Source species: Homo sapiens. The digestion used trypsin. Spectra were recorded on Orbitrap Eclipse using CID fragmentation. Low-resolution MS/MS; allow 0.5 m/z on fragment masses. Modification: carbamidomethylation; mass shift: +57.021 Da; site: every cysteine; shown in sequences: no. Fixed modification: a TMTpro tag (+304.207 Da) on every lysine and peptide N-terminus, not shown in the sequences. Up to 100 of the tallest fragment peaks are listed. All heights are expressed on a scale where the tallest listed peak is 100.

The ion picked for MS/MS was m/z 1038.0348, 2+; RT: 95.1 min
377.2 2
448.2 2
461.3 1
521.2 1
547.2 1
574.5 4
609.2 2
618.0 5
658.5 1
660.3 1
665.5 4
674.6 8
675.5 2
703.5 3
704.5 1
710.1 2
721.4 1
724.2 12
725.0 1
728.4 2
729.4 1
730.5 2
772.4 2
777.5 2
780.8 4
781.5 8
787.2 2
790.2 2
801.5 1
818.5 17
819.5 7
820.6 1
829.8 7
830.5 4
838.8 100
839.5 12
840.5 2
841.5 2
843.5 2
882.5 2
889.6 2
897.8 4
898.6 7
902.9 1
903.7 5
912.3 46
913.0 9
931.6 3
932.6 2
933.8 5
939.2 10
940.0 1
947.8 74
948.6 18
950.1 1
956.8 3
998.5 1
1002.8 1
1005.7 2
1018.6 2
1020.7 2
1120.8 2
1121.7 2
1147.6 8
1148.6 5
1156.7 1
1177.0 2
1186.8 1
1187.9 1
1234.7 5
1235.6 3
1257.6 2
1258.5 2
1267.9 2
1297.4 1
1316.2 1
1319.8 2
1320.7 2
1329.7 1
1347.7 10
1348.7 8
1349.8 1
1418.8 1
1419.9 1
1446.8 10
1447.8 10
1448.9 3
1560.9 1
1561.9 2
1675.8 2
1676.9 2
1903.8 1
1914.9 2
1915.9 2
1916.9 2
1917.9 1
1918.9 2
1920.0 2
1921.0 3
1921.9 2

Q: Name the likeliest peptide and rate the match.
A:
1) RLEDLSESIVNDFAY (0.99)

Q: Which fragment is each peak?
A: 574.5 [b2+], 618.0 [b8++], 703.5 [b3+], 704.5 [b3+ iso1], 724.2 [b10++], 818.5 [b4+], 819.5 [b4+ iso1], 838.8 [b12++], 912.3 [b13++], 931.6 [b5+], 932.6 [b5+ iso1], 947.8 [b14++], 1018.6 [b6+], 1147.6 [b7+], 1148.6 [b7+ iso1], 1234.7 [b8+], 1235.6 [b8+ iso1], 1319.8 [a9+], 1347.7 [b9+], 1348.7 [b9+ iso1], 1446.8 [b10+], 1447.8 [b10+ iso1]

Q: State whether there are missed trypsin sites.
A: The sequence shows 1: after R1.

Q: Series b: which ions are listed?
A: b2, b3, b4, b5, b6, b7, b8, b9, b10, b12, b13 and b14.

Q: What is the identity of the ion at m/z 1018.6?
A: m/z 1018.6 is assigned as b6+, that is, the first 6 residues (RLEDLS), charge 1+.

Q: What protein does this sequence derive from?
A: Transmembrane emp24 domain-containing protein 10 (TMED10, P49755), residues 153 to 167.